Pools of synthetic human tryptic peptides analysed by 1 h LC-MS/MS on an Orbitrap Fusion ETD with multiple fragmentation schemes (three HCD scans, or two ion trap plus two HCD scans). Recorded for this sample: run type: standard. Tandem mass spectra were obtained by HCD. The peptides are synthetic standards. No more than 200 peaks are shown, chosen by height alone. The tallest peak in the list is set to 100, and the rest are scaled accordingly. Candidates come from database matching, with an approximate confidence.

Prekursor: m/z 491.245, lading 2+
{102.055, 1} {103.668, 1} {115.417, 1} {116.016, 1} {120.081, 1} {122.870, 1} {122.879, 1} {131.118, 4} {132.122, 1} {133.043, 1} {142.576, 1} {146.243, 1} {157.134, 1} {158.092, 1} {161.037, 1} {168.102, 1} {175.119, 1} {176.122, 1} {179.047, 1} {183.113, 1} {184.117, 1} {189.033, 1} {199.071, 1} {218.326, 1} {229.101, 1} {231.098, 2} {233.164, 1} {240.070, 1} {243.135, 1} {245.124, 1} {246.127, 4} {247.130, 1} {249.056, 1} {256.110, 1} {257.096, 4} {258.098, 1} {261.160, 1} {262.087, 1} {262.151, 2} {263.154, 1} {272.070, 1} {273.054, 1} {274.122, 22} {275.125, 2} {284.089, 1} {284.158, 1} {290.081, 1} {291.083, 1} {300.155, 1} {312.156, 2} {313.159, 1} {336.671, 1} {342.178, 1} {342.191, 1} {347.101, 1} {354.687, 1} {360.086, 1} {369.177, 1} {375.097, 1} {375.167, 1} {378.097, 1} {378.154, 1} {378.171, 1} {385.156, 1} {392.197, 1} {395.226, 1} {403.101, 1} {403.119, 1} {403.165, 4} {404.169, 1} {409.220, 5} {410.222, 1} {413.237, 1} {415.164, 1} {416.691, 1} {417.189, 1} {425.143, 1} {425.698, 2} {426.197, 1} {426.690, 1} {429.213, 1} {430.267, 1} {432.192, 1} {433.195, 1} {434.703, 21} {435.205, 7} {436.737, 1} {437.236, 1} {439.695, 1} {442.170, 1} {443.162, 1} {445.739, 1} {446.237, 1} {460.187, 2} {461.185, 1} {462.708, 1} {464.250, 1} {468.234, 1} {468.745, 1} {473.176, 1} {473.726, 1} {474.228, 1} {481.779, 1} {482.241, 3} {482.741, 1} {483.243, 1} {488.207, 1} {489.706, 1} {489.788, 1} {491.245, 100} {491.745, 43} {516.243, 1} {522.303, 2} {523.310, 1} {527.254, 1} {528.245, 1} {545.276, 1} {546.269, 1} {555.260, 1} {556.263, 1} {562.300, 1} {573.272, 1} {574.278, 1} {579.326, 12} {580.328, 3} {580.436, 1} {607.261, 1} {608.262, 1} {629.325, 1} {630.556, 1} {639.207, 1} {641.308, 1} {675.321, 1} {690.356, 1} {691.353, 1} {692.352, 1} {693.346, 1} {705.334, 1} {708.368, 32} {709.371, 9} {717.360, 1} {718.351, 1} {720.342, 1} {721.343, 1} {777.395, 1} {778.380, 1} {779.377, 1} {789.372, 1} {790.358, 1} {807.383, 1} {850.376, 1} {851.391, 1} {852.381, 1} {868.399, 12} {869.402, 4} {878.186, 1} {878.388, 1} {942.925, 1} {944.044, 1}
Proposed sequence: IC[Carbamidomethyl]EGLFSR 0.99
PTMs: carbamidomethylation on C2; Calculated monoisotopic mass: 980.4750 Da; Explained intensity: 94%
Peak labels: 102.055 [immonium E] | 120.081 [immonium F] | 133.043 [immonium C(cam)] | 158.092 [y1-17] | 175.119 [y1] | 176.122 [y1 13C] | 233.164 [internal-LF-28] | 245.124 [y2-17] | 246.127 [a2] | 247.130 [a2 13C] | 256.110 [b2-18] | 261.160 [internal-LF] | 262.087 [internal-C[Carbamidomethyl]E-28] | 262.151 [y2] | 263.154 [y2 13C] | 272.070 [internal-C[Carbamidomethyl]E-18] | 274.122 [b2] | 275.125 [b2 13C] | 290.081 [internal-C[Carbamidomethyl]E] | 291.083 [internal-C[Carbamidomethyl]E 13C] | 300.155 [internal-EGL] | 347.101 [internal-C[Carbamidomethyl]EG] | 354.687 [y6(2+)] | 375.167 [a3] | 385.156 [b3-18] | 392.197 [y3-17] | 403.165 [b3] | 404.169 [b3 13C] | 409.220 [y3] | 410.222 [y3 13C] | 425.698 [y7-18(2+)] | 426.197 [y7-18(2+) 13C] | 432.192 [a4] | 433.195 [a4 13C] | 434.703 [y7(2+)] | 435.205 [y7(2+) 13C] | 460.187 [b4] | 482.241 [precursor-18(2+)] | 482.741 [precursor-18(2+) 13C] | 483.243 [precursor-18(2+) 13C2] | 491.245 [precursor(2+)] | 491.745 [precursor(2+) 13C] | 522.303 [y4] | 523.310 [y4 13C] | 545.276 [a5] | 555.260 [b5-18] | 556.263 [b5-18 13C] | 562.300 [y5-17] | 573.272 [b5] | 574.278 [b5 13C] | 579.326 [y5] | 580.328 [y5 13C] | 690.356 [y6-18] | 691.353 [y6-18 13C] | 692.352 [y6-18 13C2] | 708.368 [y6] | 709.371 [y6 13C] | 720.342 [b6] | 721.343 [b6 13C] | 868.399 [y7] | 869.402 [y7 13C]